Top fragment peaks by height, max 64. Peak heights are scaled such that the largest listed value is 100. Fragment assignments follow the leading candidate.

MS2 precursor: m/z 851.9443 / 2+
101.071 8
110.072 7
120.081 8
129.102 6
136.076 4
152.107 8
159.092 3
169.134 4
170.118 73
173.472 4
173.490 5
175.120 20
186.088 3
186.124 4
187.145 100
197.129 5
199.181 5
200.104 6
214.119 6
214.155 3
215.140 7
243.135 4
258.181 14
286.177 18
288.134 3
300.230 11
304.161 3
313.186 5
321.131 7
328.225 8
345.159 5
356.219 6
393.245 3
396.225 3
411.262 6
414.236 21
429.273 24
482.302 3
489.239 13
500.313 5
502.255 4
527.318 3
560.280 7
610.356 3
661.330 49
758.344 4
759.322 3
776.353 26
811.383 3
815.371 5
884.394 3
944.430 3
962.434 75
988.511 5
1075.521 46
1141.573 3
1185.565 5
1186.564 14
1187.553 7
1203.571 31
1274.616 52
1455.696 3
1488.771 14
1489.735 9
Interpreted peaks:
  175.120 y_1
  304.161 y_2
  489.239 y_4
  560.280 y_5
  661.330 y_6
  776.353 y_7
  962.434 y_8
  1075.521 y_9
  1203.571 y_10
  1274.616 y_11
  215.140 b_2
  429.273 b_3
  500.313 b_4
  758.344 y_7-H2O
  759.322 y_7-NH3
  944.430 y_8-H2O
  1185.565 y_10-H2O
  1186.564 y_10-NH3
  197.129 b_2-H2O
  411.262 b_3-H2O
  482.302 b_4-H2O
  610.356 b_5-H2O
  187.145 a_2
  186.088 int(GQ)
  200.104 int(AQ)
  258.181 int(K[hydroxyisobutyryl]A-CO)
  286.177 int(K[hydroxyisobutyryl]A)
  300.230 int(IK[hydroxyisobutyryl]-CO)
  313.186 int(AQI)
  328.225 int(IK[hydroxyisobutyryl])
  414.236 int(K[hydroxyisobutyryl]AQ)
  527.318 int(IK[hydroxyisobutyryl]AQ)
  101.071 imm(Q)
  159.092 imm(W)
Candidate sequences: {"TIK[hydroxyisobutyryl]AQIWDTAGQER": "fairly confident"}
Modified residues: hydroxyisobutyrylation on K3
Chemical formula: C74H119N21O25
Calculated monoisotopic mass: 1701.8686 Da
Bonds covered: 11 of 13
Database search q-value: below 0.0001
Stretches of unproven order: T1-I2, G11-Q12

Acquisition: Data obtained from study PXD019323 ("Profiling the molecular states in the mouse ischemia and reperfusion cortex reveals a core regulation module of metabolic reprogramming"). The sample material stems from Mus musculus. The sample was digested using trypsin. Instrument used: Q Exactive Plus. Fragmentation used: HCD.